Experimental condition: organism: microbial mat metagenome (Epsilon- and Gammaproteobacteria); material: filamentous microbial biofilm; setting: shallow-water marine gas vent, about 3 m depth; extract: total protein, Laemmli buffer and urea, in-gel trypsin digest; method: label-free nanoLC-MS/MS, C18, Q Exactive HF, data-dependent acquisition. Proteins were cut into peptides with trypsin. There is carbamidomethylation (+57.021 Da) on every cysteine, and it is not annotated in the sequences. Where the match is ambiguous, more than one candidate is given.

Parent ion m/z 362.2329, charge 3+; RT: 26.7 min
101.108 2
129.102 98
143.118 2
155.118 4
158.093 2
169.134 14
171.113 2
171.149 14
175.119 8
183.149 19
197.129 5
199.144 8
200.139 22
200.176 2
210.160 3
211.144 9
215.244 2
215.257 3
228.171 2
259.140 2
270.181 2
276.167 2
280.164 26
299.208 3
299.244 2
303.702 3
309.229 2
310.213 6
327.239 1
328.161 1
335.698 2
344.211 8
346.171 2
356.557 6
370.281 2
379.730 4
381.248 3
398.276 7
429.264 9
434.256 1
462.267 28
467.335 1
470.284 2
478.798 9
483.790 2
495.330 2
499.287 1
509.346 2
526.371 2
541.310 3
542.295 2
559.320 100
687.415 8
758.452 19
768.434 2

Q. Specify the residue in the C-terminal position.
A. Arginine, symbol R.

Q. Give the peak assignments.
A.
- y1 +R, 175.12
- y2 +T, 276.17
- y4 +VS, 462.27
- y5 +P, 559.32
- y5^2, 280.16
- y6 +K, 687.42
- y6^2, 344.21
- y7 +A, 758.45
- y7^2, 379.73
- y8^2 +V, 429.26
- y9^2 +V, 478.80
- b2 +KV, 228.17
- b3 +V, 327.24
- b4 +A, 398.28
- b5 +K, 526.37
- y1-NH3, 158.09
- y2-NH3, 259.14
- y3-NH3, 346.17
- y5-H2O, 541.31
- y5-NH3, 542.30
- y6-NH3^2, 335.70
- y9-NH3^2, 470.28
- b2-H2O, 210.16
- b2-NH3, 211.14
- b3-H2O, 309.23
- b3-NH3, 310.21
- b3-H2O^2, 155.12
- b4-NH3, 381.25
- b5-NH3, 509.35
- b6-NH3^2, 303.70
- a1, 101.11
- a2, 200.18
- a3, 299.24
- a4, 370.28
- p-NH3^3, 356.56
- int VA-CO, 143.12
- int PV-CO, 169.13
- int VA, 171.11
- int VV-CO, 171.15
- int PV, 197.13
- int VV, 199.14
- int AK, 200.14
- int VVA, 270.18
- int VAK, 299.21

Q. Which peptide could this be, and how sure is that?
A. KVVAKPVSTR (prob. 99%)

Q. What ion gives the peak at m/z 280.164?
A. That's y5^2 at m/z 280.164, in other words the last 5 residues (PVSTR), charge 2+.

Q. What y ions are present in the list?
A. y1, y2, y4, y5, y6, y7, y8 and y9.